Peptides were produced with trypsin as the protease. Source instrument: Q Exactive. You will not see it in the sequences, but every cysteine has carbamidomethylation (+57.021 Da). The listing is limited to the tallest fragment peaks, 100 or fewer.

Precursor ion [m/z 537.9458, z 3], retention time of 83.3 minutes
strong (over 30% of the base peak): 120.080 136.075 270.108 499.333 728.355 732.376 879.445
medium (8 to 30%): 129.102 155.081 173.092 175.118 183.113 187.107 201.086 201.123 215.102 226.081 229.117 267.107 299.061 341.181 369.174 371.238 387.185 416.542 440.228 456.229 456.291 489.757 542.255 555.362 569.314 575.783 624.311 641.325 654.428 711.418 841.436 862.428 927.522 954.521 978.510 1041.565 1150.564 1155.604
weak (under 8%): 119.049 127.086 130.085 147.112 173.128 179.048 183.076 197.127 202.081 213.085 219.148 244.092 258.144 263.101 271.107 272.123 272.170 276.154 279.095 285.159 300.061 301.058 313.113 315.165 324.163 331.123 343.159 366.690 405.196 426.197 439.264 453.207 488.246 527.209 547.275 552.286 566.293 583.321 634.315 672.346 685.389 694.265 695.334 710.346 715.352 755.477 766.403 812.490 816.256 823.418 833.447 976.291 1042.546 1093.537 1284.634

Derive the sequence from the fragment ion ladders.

With m/z 537.9458 and charge 3+, the precursor has a neutral mass of 1610.816 Da.

y-ion series, C-terminus onward, starting at 19.018 (water plus a proton):
y1 147.112: +128.094 = K
y2 276.154: +129.042 = E
y3 405.196: +129.042 = E
y4 542.255: +137.059 = H
y5 641.325: +99.070 = V
y6 728.355: +87.030 = S
y7 841.436: +113.081 = L/I
y8 954.521: +113.085 = L/I
y10 1155.604: +201.083 = perhaps N + S (order unknown)
y11 1284.634: +129.030 = E
Step from the last y ion to MH+: 327.19 = a gap, left open

These singly charged ions give only part of the sequence: <327.19>E<201.083>LLSVHEEK. Read L as L or I.

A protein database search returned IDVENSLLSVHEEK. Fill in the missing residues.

327.19: IDV, 327.179 by calculation
201.083: NS, 201.075 by calculation
Whole peptide: calculated 1610.815 Da, measured 1610.816.

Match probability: 0.99
Interpreted peaks: [(129.10, "y1-H2O"), (130.09, "y1-NH3"), (147.11, "y1"), (201.12, "a2"), (229.12, "b2"), (258.14, "y2-H2O"), (276.15, "y2"), (313.11, "internal-ENS-H2O"), (315.17, "internal-NSL"), (324.16, "internal-SVH"), (331.12, "internal-ENS"), (343.16, "internal-VEN"), (387.19, "y3-H2O"), (405.20, "y3"), (453.21, "internal-SVHE"), (542.26, "y4"), (634.32, "y11-NH3 2+"), (641.33, "y5"), (710.35, "y6-H2O"), (728.36, "y6"), (841.44, "y7"), (954.52, "y8"), (1155.60, "y10"), (1284.63, "y11")]